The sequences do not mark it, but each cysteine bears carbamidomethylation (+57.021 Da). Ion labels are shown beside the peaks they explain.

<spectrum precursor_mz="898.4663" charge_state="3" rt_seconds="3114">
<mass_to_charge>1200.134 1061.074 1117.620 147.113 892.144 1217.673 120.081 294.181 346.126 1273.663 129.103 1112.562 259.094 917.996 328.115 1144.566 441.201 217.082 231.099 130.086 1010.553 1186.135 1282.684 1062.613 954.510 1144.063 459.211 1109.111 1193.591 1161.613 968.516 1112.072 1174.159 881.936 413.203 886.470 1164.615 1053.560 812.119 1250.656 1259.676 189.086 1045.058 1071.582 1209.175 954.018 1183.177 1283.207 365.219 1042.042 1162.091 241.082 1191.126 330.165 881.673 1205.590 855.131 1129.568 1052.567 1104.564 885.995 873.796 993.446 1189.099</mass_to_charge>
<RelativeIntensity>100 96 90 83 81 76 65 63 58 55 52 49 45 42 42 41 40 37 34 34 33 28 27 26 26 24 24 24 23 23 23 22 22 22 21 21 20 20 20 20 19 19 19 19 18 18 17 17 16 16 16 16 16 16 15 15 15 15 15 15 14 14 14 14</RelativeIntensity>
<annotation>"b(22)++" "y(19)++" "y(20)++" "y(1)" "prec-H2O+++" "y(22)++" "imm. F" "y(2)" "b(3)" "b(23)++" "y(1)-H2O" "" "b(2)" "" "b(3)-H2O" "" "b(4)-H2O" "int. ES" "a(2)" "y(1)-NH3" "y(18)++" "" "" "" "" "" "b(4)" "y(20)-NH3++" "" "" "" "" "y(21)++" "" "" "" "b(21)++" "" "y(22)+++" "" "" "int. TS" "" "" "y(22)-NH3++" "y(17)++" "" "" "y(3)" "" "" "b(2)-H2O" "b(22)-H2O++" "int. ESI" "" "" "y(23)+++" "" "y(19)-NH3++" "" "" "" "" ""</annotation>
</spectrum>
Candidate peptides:
  EESILTLLTSRSNAQRQEISAAFK isolated at M+1 | good, 90%
Formula: C115H194N34O40 | Monoisotopic mass: 2691.4192 Da | Intensity explained: 66% | Source protein: Annexin A5 (ANXA5, P08758) | Protein's organism: Homo sapiens | Observed mass: 2692.377 Da (M+1 peak) | Residues whose order the peaks leave open: L8-A21

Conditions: Organism: Homo sapiens. Fragmentation by HCD.